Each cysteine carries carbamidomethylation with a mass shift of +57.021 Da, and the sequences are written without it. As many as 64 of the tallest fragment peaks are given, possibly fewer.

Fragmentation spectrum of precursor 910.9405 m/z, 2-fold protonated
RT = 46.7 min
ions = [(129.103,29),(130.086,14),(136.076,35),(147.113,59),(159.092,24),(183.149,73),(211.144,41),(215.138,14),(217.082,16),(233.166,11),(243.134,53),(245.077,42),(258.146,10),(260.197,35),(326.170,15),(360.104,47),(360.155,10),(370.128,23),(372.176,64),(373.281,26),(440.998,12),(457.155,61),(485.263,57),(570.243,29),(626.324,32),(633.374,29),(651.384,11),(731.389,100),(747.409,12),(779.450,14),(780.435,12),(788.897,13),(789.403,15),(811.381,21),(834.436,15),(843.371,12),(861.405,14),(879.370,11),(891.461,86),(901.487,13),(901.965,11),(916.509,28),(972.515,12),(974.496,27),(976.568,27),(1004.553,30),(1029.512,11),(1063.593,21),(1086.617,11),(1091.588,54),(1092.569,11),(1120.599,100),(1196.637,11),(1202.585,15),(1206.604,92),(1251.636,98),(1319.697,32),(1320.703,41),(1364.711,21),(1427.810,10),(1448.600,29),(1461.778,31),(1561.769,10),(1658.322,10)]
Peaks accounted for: 731.389: y12++ | 1120.599: y9 | 1251.636: y10 | 183.149: int(PI-CO) | 457.155: b4 | 147.113: y1 | 360.104: b3 | 245.077: b2 | 211.144: int(PI) | 260.197: y2 | 626.324: y10++ | 1461.778: y12 | 129.103: y1-H2O | 570.243: b5 | 1448.600: b12 | 916.509: y7 | 373.281: y3 | 1364.711: y11 | 217.082: a2 | 326.170: int(DPI) | 789.403: y13++ isotope | 130.086: y1-NH3 | 779.450: y6 | 788.897: y13++ | 651.384: y5
Interpretation: DEDPIMGFHQMFLLK 99%
Formula: C83H125N19O23S2
Share of listed intensity explained: 50%
From protein: Nuclear transport factor 2 (NUTF2, P61970)
Organism: Homo sapiens
Observed mass: 1819.866 Da
Residues whose order the peaks leave open: D1-E2, G7-F8, M11-F12

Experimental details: The specimen is from Homo sapiens. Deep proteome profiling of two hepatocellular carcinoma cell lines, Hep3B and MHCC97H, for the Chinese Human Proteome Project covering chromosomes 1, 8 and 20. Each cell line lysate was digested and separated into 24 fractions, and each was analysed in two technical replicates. Sample conditions: run type: fraction series; strain: Hep3B; material: cells; health: hepatocellular carcinoma; method: Q Exactive, data-dependent LC-MS/MS; fraction: fraction 15. Fragmented by HCD.